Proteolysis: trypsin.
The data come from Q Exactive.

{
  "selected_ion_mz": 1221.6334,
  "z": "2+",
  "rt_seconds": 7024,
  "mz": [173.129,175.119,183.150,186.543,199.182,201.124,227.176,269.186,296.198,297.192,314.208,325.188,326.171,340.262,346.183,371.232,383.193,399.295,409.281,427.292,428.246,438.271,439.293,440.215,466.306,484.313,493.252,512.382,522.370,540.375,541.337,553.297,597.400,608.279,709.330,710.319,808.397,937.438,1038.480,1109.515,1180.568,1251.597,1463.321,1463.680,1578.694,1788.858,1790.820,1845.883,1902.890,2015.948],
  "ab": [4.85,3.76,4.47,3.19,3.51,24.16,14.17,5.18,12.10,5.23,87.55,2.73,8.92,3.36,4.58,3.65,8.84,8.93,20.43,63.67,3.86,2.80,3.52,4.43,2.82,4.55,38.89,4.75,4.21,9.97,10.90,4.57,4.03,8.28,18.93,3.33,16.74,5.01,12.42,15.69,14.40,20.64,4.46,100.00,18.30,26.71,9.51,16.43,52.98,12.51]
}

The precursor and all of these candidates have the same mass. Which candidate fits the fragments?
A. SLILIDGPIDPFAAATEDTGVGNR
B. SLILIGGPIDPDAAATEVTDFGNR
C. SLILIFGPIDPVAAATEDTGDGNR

B
The counts of b and y ions that match are 8 for A, 22 for B and 8 for C.

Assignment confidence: confident
Fragment ions:
- y1, 175.119
- y3, 346.183
- y4, 493.252
- y5, 608.279
- y6, 709.330
- y7, 808.397
- y8, 937.438
- y9, 1038.480
- y10, 1109.515
- y11, 1180.568
- y12, 1251.597
- y14, 1463.680
- y15, 1578.694
- y17, 1788.858
- y18, 1845.883
- y19, 1902.890
- y20, 2015.948
- b2, 201.124
- b3, 314.208
- b4, 427.292
- b5, 540.375
- b6, 597.400
- b3-H2O, 296.198
- b4-H2O, 409.281
- b5-H2O, 522.370
- a2, 173.129
- a4, 399.295
- a5, 512.382
- internal LI-CO, 199.182
- internal LI, 227.176
- internal IGGP, 325.188
- internal PID, 326.171
- internal LIL, 340.262
- internal GPID, 383.193